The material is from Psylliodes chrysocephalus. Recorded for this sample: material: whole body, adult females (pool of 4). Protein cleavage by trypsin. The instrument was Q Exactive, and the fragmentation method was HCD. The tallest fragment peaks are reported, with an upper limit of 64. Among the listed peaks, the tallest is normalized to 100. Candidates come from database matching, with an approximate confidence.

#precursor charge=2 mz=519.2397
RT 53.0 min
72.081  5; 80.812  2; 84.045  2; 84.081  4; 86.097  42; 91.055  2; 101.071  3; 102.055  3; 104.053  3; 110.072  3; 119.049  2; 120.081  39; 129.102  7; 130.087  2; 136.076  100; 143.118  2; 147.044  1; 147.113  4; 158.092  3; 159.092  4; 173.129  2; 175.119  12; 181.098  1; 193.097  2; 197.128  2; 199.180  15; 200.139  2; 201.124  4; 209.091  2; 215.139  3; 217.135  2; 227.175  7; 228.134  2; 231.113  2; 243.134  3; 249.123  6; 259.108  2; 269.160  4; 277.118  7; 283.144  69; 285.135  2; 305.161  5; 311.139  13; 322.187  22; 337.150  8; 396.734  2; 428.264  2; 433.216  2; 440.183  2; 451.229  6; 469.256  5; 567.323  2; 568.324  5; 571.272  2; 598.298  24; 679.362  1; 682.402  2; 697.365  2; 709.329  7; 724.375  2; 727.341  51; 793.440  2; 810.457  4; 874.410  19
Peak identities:
| m/z | ion |
|---|---|
| 175.119 | y1 +R |
| 322.187 | y2 +F |
| 451.229 | y3 +E |
| 598.298 | y4 +F |
| 727.341 | y5 +E |
| 874.410 | y6 +F |
| 311.139 | b2 +YF |
| 440.183 | b3 +E |
| 158.092 | y1-NH3 |
| 305.161 | y2-NH3 |
| 433.216 | y3-H2O |
| 709.329 | y5-H2O |
| 283.144 | a2 |
| 249.123 | int(FE-CO) |
| 259.108 | int(FE-H2O) |
| 277.118 | int(FE) |
| 84.045 | immonium E-H2O |
| 102.055 | immonium E |
| 120.081 | immonium F |
| 136.076 | immonium Y |
ID: YFEFEFR 0.99
Mods: none | Molecular formula: C52H64N10O13 | Error: -0.6 ppm | Bonds covered: 6 of 6 | Taxon: Psylliodes chrysocephalus | Observed mass: 1036.465 Da